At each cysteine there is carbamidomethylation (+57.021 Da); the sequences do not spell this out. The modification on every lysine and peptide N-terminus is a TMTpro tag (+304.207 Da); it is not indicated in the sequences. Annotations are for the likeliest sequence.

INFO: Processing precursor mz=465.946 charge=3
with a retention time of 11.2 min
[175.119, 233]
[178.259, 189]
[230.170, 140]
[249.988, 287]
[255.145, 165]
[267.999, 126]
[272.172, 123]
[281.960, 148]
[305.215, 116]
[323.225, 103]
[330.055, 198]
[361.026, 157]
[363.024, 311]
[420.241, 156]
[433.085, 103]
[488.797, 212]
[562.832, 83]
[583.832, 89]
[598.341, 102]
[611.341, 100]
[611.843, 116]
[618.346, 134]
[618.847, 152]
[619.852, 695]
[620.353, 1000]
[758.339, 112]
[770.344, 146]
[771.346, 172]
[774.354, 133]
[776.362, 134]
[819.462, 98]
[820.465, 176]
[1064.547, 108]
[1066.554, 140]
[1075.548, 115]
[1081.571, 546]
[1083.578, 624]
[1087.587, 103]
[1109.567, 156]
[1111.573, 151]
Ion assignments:
ion	m/z
y1 +R	175.12
y2 +P	272.17
y6^2	488.80
b1 +D	420.24
b5^2	562.83
y2-NH3	255.15
cleaved tag	305.22
Best hit: DNKGTPR (90%)
PTMs: only the fixed ones
Molecular formula: C47[13C]14H104N14[15N]4O18
Calculated monoisotopic mass: 1394.8127 Da
Intensity explained: 13%
Cleavages seen: 3 of 6
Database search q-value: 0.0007
Source protein: Hexokinase-1 (Hk1, P17710)
Protein positions: 455-461

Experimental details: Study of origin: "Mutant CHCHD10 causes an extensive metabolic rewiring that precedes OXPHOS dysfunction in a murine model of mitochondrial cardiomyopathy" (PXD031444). Biological source: Mus musculus. Cleaved with trypsin. Instrument = Orbitrap Fusion Lumos; fragmentation = HCD.